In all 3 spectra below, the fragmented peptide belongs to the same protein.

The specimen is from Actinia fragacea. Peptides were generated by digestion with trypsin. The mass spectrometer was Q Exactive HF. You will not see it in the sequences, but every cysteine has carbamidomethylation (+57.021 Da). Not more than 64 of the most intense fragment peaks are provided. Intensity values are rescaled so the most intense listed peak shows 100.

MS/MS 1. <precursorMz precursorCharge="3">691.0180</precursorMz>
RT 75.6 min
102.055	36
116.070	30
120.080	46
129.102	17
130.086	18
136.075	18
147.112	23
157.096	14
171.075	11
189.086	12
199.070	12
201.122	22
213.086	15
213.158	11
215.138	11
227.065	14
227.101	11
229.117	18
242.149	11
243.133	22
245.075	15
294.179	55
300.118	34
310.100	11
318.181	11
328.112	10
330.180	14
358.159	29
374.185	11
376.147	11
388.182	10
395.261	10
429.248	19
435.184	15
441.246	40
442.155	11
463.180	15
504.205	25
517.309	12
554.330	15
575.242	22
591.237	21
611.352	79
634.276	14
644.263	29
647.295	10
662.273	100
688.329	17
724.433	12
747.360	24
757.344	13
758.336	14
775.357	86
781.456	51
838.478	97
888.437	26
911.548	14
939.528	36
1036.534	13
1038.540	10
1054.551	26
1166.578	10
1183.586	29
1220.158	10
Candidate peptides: {"SPDYQAIIEDTGGIGLFFK": "99%"}
Assignments:
ion	m/z
b6	662.273
y8	838.478
b7	775.357
y5	611.352
y2	294.179
y7	781.456
imm F	120.080
y3	441.246
imm E	102.055
y9	939.528
b3	300.118
y11	1183.586
b6-H2O	644.263
int IED	358.159
b8	888.437
y10	1054.551
int PDYQ	504.205
a7	747.360
y1	147.112
int IE	243.133
int PDYQA	575.242
b5	591.237
y1-NH3	130.086
imm Y	136.075
y1-H2O	129.102
int PDYQAI	688.329
int ED	245.075
int PD	213.086
a4	435.184
y4	554.330
b4	463.180
int ED-H2O	227.065
b7-NH3	758.336
a6	634.276
a2	157.096
y10-H2O	1036.534
b7-H2O	757.344
y6	724.433
int PDY	376.147
int IE-CO	215.138
int GLF	318.181

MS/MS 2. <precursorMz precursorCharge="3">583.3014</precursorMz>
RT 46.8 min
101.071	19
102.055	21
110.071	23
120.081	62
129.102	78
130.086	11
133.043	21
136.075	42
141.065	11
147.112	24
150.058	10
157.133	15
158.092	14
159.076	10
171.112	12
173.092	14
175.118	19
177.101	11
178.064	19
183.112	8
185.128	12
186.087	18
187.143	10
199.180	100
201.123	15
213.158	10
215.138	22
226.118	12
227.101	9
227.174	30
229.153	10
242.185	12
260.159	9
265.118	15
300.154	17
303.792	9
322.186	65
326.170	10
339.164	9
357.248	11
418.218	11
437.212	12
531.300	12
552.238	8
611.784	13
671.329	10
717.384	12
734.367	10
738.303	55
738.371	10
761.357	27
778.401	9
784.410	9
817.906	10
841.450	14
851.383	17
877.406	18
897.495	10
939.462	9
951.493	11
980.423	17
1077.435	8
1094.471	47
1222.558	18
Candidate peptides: {"IIGEIKNELGEDDFR": "99%"}
Assignments:
ion	m/z
a2	199.180
y2	322.186
imm F	120.081
y6	738.303
y9	1094.471
b2	227.174
y13++	761.357
imm E	102.055
y1	175.118
y10	1222.558
int IGE	300.154
y8	980.423
y7	851.383
y1-NH3	158.092
y10++	611.784
int IG	171.112
int IK	242.185
y3	437.212
b8	897.495
y14++	817.906
y9-NH3	1077.435
y4	552.238

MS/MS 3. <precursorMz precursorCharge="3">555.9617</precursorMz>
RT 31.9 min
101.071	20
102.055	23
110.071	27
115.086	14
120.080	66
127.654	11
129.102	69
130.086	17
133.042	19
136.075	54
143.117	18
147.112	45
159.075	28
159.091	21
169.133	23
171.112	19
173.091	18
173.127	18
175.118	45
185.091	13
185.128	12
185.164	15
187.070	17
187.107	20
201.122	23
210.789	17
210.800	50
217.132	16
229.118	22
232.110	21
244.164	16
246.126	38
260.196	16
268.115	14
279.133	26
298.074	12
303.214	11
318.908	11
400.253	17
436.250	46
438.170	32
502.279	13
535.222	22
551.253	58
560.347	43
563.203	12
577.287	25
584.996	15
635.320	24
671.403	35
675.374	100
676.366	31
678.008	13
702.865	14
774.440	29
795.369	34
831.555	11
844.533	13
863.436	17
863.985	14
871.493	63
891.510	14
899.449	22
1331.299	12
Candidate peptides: {"ANHDIPFPVDGTVKR": "99%"}
Assignments:
ion	m/z
y6	675.374
imm F	120.080
y8	871.493
b5	551.253
y8++	436.250
y1	175.118
y5	560.347
b7	795.369
b4	438.170
y7	774.440
imm H	110.071
y2	303.214

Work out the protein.
Hemicentin-1-like (LOC116297261, A0A6P8I0R0, Actinia tenebrosa).

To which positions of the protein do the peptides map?
IIGEIKNELGEDDFR (546-560), SPDYQAIIEDTGGIGLFFK (713-731), ANHDIPFPVDGTVKR (775-789).

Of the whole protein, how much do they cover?
A total of 49 of 1064 residues (5%).